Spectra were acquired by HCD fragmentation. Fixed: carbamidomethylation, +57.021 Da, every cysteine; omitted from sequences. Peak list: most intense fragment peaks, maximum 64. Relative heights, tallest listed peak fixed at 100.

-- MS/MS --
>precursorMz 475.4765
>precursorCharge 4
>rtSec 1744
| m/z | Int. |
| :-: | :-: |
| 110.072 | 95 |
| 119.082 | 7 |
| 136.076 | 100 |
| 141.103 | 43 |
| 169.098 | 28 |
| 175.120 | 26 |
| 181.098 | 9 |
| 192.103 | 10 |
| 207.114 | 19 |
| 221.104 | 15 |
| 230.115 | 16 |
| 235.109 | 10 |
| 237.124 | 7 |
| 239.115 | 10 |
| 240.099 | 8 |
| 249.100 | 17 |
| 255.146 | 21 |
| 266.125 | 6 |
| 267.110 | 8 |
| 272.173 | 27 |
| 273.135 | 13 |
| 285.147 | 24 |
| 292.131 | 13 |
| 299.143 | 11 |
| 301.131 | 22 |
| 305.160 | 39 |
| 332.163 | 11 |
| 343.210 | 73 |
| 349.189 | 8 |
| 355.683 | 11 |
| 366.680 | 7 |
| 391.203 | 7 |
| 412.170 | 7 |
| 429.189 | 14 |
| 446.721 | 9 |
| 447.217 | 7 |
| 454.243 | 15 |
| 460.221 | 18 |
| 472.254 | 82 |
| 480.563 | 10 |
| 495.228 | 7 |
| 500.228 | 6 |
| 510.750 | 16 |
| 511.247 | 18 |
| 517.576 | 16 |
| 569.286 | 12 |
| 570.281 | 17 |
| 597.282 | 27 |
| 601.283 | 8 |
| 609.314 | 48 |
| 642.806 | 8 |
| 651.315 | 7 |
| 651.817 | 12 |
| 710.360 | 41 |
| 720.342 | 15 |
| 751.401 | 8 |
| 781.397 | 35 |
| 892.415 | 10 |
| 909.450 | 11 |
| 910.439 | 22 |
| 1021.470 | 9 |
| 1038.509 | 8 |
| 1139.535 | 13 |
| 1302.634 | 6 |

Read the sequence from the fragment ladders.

Charge 4+ and m/z 475.4765 put the neutral mass of the precursor at 1897.877 Da.

y ions, from the C-terminus, starting at water plus a proton (19.018):
y1 175.120: +156.102 = R
y2 272.173: +97.053 = P
y3 343.210: +71.037 = A
y4 472.254: +129.044 = E
y5 609.314: +137.060 = H
y6 710.360: +101.046 = T
y7 781.397: +71.037 = A
y8 910.439: +129.042 = tentatively E
y9 1038.509: +128.070 = Q
From the last y ion to the intact peptide (MH+): 860.38 = an unread stretch

We read the b series from the N-terminus, starting from a proton (1.007):
b2 169.098: +168.091 = a gap, perhaps A + P
b3 332.163: +163.065 = Y
b4 460.221: +128.058 = Q
b5 597.282: +137.061 = H

b 597.282 plus y 1038.509 differs from the neutral mass plus two protons by 264.10 = a gap, perhaps T + Y

The steps fix {168.091}YQH{264.10}Q{129.042}ATHEAPR, where a mass stands for residues that they leave open.

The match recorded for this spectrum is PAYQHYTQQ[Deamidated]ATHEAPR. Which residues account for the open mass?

PA accounts for the 168.091 gap (calc. 168.090).
YT accounts for the 264.10 gap (calc. 264.111).
Q[Deamidated] accounts for the 129.042 gap (calc. 129.043).
Whole peptide: calculated 1897.871 Da, measured 1897.877.

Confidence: 0.95
Explained peaks:
136.076	Y immonium
110.072	H immonium
472.254	y4
343.210	y3
609.314	y5
141.103	a2
710.360	y6
305.160	y5 2+
781.397	y7
169.098	b2
597.282	b5
272.173	y2
175.120	y1
301.131	internal HY
910.439	y8
255.146	y2-NH3
207.114	internal AY-CO
511.247	y9-NH3 2+
460.221	b4
249.100	internal HE-H2O
570.281	y10 2+
510.750	y9-H2O 2+
230.115	internal TQ
221.104	internal TH-H2O
720.342	y12 2+
454.243	y4-H2O
429.189	internal YQH
273.135	internal HY-CO
292.131	internal YQ
1139.535	y10
569.286	a5
651.817	y11 2+
299.143	b5 2+
332.163	b3
355.683	y6 2+
239.115	internal TH
235.109	internal AY
480.563	y12 3+
446.721	y8-H2O 2+
1021.470	y9-NH3
267.110	internal HE
601.283	y15 3+
642.806	y11-H2O 2+
1038.509	y9
391.203	y7 2+
495.228	b8 2+
447.217	y8-NH3 2+
500.228	internal AYQH
266.125	internal QH